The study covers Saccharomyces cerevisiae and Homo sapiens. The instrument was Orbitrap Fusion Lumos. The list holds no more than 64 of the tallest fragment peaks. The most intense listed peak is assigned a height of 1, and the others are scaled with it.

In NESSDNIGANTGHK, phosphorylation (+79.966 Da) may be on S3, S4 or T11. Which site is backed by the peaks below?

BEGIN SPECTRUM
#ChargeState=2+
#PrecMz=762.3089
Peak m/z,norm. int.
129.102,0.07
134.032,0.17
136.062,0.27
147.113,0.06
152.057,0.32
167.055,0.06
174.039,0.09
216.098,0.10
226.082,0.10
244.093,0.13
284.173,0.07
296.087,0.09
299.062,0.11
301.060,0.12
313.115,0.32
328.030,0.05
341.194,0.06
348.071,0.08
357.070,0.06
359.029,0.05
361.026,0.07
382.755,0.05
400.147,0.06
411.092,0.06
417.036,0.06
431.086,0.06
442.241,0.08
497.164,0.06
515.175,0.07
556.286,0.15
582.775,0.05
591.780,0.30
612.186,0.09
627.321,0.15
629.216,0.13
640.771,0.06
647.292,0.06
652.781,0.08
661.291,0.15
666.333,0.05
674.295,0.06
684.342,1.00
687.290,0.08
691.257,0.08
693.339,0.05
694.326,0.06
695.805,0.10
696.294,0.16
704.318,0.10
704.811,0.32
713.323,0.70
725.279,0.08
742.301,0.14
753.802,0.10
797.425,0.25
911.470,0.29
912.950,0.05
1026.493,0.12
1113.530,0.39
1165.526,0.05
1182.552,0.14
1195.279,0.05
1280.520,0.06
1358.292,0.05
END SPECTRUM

So it is S3: NES[Phospho]SDNIGANTGHK. b3 at 411.092 and y11 at 1113.530: consistent with S3, not with S4. Looking at y7 at 684.342, y9 at 911.470 and y11 at 1113.530, the match is with S3, not with T11.

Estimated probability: 0.95
Matched peaks: 147.113 (y1); 284.173 (y2); 341.194 (y3); 442.241 (y4); 556.286 (y5); 627.321 (y6); 684.342 (y7); 797.425 (y8); 911.470 (y9); 1026.493 (y10); 1113.530 (y11); 1280.520 (y12); 640.771 (y12++); 244.093 (b2); 411.092 (b3); 129.102 (y1-H2O); 666.333 (y7-H2O); 1182.552 (y12-H3PO4); 591.780 (y12-H3PO4++); 696.294 (y13-H2O++); 226.082 (b2-H2O); 313.115 (b3-H3PO4); 400.147 (b4-H3PO4); 515.175 (b5-H3PO4); 629.216 (b6-H3PO4); 742.301 (b7-H3PO4); 216.098 (a2); 713.323 (precursor-H3PO4++); 753.802 (precursor-NH3++)